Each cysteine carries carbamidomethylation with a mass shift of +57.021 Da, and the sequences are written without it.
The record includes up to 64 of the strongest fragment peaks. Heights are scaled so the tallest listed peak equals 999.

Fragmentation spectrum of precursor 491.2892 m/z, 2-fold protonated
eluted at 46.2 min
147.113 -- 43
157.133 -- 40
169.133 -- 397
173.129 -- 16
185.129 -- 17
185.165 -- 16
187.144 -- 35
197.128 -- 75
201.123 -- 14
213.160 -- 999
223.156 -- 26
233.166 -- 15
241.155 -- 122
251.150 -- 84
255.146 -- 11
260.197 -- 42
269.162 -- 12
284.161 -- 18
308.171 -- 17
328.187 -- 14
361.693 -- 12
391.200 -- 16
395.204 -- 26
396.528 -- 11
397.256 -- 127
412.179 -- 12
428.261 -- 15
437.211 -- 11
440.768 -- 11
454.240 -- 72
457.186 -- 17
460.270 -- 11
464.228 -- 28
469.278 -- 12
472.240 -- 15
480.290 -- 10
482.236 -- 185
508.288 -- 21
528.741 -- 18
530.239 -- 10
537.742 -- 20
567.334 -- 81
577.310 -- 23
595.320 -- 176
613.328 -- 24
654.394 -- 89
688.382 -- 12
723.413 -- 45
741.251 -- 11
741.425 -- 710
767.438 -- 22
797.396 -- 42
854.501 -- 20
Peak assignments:
| m/z | ion |
|---|---|
| 147.113 | y1 +K |
| 260.197 | y2 +L |
| 397.256 | y3 +H |
| 654.394 | y6 +SGI |
| 741.425 | y7 +S |
| 241.155 | b2 +[Delta:H(2)C(2)]-TI |
| 328.187 | b3 +S |
| 472.240 | b5 +SG |
| 361.693 | b7^2 +IH |
| 723.413 | y7-H2O |
| 213.160 | a2 |
| 173.129 | internal IS-CO |
| 201.123 | internal IS |
| 223.156 | internal IH-CO |
| 251.150 | internal IH |
| 308.171 | internal GIH |
| 395.204 | internal SGIH |
Assignment: [Delta:H(2)C(2)]-TISSGIHLK, probability 0.75

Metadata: Species: Mus musculus. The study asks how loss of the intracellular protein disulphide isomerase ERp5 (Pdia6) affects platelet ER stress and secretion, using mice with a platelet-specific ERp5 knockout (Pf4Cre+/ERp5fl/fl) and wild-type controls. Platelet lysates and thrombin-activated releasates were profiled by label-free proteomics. Sample conditions: genotype: wild type; material: platelet releasate; treatment: thrombin 0.5 U/ml; time: 5 min; sex: male. Protein digestion was performed with trypsin. Instrument used: Q Exactive HF. Fragmentation used: HCD.